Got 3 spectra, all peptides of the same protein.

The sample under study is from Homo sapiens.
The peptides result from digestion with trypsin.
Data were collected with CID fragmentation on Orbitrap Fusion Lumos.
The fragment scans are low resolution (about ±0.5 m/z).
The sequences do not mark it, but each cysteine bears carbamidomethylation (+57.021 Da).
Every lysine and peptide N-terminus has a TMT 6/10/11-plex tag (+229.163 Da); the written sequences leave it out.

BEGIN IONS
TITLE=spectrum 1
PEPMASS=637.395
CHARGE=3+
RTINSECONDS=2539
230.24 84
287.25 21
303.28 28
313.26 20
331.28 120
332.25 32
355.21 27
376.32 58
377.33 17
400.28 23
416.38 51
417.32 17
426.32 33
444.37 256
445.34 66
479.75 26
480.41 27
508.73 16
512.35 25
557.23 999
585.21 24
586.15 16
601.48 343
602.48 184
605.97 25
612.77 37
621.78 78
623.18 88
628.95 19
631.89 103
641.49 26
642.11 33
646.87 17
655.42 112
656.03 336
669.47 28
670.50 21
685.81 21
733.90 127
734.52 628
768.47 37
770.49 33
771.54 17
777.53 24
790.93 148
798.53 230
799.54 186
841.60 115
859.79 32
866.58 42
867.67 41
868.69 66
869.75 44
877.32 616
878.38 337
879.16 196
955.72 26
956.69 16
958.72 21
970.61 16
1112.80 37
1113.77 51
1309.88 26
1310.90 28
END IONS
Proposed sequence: TLPQEPGKPQK
Reliability: 0.99
Interpreted peaks: a(1) 303.28, b(1) 331.28, y(1) 376.32, y(1) 13C 377.33, a(2) 416.38, b(2)-H2O 426.32, b(2) 444.37, b(2) 13C 445.34, y(6)++ 557.23, y(3) 601.48, p-H2O+++ 631.89, a(4) 641.49, b(8)++ 655.42, b(4) 669.47, y(9)++ 733.90, y(10)++ 790.93, b(5) 798.53, y(4) 958.72, y(6) 1112.80, b(8) 1309.88

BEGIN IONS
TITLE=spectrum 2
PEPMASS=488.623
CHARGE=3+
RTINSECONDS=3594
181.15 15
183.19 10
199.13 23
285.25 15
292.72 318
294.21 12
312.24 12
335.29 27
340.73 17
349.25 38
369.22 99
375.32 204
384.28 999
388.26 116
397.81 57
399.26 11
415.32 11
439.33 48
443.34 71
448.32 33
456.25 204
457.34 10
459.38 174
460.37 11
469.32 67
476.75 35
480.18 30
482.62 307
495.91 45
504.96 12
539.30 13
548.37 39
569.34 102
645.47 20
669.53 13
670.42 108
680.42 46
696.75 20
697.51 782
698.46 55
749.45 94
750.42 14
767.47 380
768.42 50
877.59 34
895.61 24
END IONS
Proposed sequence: GTVPLPTISGHR
Reliability: 0.99
Interpreted peaks: b(4)++ 292.72, b(5)++ 349.25, y(3) 369.22, y(7)-H2O++ 375.32, y(7)++ 384.28, b(2) 388.26, b(6)++ 397.81, b(7)++ 448.32, y(4) 456.25, y(4) 13C 457.34, a(3) 459.38, b(3)-H2O 469.32, p-H2O+++ 482.62, b(8)-H2O++ 495.91, b(9)++ 548.37, y(5) 569.34, y(6) 670.42, b(5) 697.51, b(5) 13C 698.46, y(7)-H2O 749.45, y(7)-H2O 13C 750.42, y(7) 767.47, y(7) 13C 768.42, b(7)-H2O 877.59, b(7) 895.61

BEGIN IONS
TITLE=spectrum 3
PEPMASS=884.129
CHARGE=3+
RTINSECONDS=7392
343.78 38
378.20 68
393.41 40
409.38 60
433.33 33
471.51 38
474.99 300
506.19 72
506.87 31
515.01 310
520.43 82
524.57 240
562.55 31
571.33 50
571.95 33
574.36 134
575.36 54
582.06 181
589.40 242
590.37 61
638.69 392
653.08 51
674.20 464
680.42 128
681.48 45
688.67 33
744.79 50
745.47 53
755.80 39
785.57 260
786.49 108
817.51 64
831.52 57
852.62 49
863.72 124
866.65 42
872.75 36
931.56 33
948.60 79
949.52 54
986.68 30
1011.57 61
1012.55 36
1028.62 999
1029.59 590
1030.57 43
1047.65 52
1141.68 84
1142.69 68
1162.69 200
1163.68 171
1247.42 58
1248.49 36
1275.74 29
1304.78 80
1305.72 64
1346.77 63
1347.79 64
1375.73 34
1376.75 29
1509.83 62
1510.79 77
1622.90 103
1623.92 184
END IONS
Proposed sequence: GSSGAPVYVDLAYIPNHCSGK
Reliability: 0.99
Interpreted peaks: y(5)++ 409.38, b(8)++ 474.99, y(7)++ 515.01, y(3) 520.43, b(9)++ 524.57, b(10)++ 582.06, b(5) 589.40, b(5) 13C 590.37, b(11)++ 638.69, y(9)++ 653.08, b(12)++ 674.20, y(4) 680.42, y(4) 13C 681.48, y(10)++ 688.67, b(7) 785.57, b(7) 13C 786.49, y(5) 817.51, y(6) 931.56, b(8) 948.60, b(8) 13C 949.52, y(7)-NH3 1011.57, y(7)-NH3 13C 1012.55, y(7) 1028.62, y(7) 13C 1029.59, b(9) 1047.65, y(8) 1141.68, y(8) 13C 1142.69, b(10) 1162.69, b(10) 13C 1163.68, b(11) 1275.74, y(9) 1304.78, y(9) 13C 1305.72, b(12) 1346.77, b(12) 13C 1347.79, y(10) 1375.73, y(10) 13C 1376.75, b(13) 1509.83, b(14) 1622.90

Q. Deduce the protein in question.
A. Microtubule-associated protein 1A (MAP1A, P78559).